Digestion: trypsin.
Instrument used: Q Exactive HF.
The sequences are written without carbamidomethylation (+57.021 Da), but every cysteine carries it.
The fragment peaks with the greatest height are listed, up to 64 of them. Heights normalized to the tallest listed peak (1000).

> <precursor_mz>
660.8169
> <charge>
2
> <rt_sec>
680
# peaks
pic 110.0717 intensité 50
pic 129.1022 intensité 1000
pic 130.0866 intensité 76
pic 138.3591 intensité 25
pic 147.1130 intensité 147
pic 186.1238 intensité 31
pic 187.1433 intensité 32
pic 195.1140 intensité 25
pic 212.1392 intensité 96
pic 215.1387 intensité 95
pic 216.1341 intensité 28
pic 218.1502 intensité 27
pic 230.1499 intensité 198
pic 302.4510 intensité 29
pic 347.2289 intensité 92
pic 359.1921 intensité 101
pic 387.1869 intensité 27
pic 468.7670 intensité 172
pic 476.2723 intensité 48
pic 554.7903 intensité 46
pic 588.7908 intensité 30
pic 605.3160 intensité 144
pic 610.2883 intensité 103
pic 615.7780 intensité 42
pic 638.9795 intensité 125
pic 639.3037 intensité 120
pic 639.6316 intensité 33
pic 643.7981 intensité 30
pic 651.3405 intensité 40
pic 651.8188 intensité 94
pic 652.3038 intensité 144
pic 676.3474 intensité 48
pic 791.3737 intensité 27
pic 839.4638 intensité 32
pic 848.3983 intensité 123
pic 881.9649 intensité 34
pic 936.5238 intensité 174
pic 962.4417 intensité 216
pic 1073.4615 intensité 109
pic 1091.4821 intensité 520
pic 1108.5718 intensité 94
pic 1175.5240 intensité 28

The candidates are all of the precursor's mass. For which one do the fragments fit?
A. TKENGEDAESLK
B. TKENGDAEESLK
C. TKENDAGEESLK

B, i.e. TKENGDAEESLK. Count the b and y ions that match: 10 for A, 12 for B and 10 for C.

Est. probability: 0.99
Fragment ions: 147.1130: y1 | 347.2289: y3 | 476.2723: y4 | 605.3160: y5 | 676.3474: y6 | 791.3737: y7 | 848.3983: y8 | 962.4417: y9 | 1091.4821: y10 | 610.2883: y11++ | 230.1499: b2 | 359.1921: b3 | 129.1022: y1-H2O | 130.0866: y1-NH3 | 387.1869: y7-H2O++ | 1073.4615: y10-H2O | 212.1392: b2-H2O | 651.8188: precursor-H2O++ | 652.3038: precursor-NH3++